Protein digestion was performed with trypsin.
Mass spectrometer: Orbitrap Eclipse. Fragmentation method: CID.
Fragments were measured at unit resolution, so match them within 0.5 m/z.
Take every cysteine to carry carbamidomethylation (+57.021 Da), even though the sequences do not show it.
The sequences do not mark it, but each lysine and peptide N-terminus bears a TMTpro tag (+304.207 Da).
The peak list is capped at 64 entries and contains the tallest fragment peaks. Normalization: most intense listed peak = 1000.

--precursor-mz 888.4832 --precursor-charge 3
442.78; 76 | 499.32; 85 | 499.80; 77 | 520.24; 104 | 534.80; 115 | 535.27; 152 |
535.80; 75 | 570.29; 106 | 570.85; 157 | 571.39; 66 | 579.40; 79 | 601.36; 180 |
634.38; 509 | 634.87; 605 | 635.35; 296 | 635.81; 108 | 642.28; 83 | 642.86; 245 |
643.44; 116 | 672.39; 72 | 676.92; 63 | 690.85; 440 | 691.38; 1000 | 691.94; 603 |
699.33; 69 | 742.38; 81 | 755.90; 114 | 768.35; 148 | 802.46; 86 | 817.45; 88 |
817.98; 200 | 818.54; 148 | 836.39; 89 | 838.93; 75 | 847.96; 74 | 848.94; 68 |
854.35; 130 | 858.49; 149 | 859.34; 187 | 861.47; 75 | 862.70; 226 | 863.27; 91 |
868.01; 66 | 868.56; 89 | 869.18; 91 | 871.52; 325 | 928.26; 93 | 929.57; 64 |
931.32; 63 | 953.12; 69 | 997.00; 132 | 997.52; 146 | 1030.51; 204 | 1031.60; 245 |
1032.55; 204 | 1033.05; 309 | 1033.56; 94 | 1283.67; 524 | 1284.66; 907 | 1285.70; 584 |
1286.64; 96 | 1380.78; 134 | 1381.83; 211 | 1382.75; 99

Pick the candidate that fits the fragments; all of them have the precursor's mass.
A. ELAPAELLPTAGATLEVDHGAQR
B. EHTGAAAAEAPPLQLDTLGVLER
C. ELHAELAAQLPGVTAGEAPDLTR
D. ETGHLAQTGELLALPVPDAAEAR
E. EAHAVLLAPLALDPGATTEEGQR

Candidate C.

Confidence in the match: confident, 99%
Assigned peaks: 691.38 b10 2+ | 1283.67 y13 | 634.38 b9 2+ | 1030.51 y10 | 601.36 y5 | 858.49 y8 | 768.35 b12 2+ | 997.52 b6 | 1380.78 b10 | 997.00 b17 2+ | 534.80 b7 2+ | 570.29 b8 2+ | 817.45 b13 2+ | 499.32 b6 2+ | 642.28 y13 2+ | 442.78 b5 2+ | 672.39 y6 | 699.33 y14 2+ | 868.01 b14 2+ | 929.57 y9